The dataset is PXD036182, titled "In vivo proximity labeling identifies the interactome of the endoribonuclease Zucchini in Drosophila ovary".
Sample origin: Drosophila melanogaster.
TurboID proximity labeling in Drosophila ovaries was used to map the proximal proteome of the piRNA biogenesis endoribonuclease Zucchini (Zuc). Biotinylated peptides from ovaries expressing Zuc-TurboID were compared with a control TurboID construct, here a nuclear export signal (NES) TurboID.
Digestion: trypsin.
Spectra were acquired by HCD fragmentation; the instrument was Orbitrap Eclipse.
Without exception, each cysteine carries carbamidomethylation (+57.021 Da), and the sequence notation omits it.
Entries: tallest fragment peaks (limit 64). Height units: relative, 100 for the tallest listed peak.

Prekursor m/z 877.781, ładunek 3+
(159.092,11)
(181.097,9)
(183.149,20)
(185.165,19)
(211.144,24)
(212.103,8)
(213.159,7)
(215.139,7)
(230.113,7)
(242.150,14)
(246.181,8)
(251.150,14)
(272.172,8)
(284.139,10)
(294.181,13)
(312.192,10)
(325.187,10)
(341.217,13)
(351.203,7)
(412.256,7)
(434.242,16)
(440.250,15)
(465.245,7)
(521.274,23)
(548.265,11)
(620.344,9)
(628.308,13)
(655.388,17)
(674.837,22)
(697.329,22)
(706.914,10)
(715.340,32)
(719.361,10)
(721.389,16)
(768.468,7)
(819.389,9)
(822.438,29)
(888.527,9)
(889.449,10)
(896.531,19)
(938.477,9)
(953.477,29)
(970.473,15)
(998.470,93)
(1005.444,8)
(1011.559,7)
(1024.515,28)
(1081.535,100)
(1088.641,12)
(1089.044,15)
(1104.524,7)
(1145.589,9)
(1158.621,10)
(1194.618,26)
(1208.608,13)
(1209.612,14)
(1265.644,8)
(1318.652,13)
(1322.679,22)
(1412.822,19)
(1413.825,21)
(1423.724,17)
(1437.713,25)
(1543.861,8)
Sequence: HLVDYSPWPLTGAIGAMTTVSGMVK
Certainty: 99%
Runners-up: none
Formula: C119H187N29O34S2; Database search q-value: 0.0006; Observed mass: 2630.321 Da
Peaks accounted for:
159.092	imm. W
183.149	PL-28 internal
185.165	LV-28 internal
211.144	PL internal
212.103	TGA-18 internal
213.159	LV internal
215.139	LT internal
230.113	TGA internal
242.150	GAI internal
246.181	y2
251.150	b2
284.139	PW internal
294.181	PLT-18 internal
312.192	PLT internal
434.242	y4
440.250	PLTGA internal
465.245	b4
521.274	y5
548.265	b9^2+
620.344	y6
628.308	b5
674.837	b12-18^2+
697.329	b6-18
715.340	b6
719.361	b13^2+
721.389	y7
822.438	y8
953.477	y9
970.473	a8
998.470	b8
1024.515	y10
1081.535	y11
1194.618	y12
1208.608	b10
1209.612	b10 M+1
1322.679	y14
1423.724	y15
1437.713	b13